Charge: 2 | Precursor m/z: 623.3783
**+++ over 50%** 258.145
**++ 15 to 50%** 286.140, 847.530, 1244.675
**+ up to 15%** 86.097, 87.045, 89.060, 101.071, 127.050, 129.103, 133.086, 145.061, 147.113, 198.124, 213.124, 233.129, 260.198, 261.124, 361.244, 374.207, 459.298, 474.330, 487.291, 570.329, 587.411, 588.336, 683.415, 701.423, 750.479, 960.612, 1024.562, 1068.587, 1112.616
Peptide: [+57.0215]-DLLPYLLTLK
Posterior probability: 65%
Also possible: D[+57.0215]LLPYLLTLK - 5%
Positional isomers that this scan does not fully resolve.
Neutral mass: 1244.742 Da
Peak assignments (top candidate):
| m/z | ion |
|---|---|
| 86.097 | Imm-L/I |
| 129.103 | y1-H2O |
| 145.061 | a1 |
| 147.113 | y1 |
| 233.129 | int PY-CO |
| 258.145 | a2 |
| 260.198 | y2 |
| 261.124 | int PY |
| 286.140 | b2 |
| 361.244 | y3 |
| 374.207 | int LPY |
| 474.330 | y4 |
| 487.291 | int LLPY |
| 587.411 | y5 |
| 588.336 | int PYLLT |
| 701.423 | int PYLLTL |
| 750.479 | y6 |
| 847.530 | y7 |
| 960.612 | y8 |

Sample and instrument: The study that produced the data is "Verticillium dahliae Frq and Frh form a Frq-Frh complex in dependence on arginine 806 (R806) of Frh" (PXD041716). Organism of origin: Verticillium dahliae JR2. Conditions of this sample: strain: JR2; material: mycelium; medium: simulated xylem medium; time: 2 days; extract: GFP pull-down eluate. Protease used: trypsin. Spectrometer: Q Exactive HF. The peak lists were processed by MaxQuant, which moves fragments of known charge to their 1+ m/z.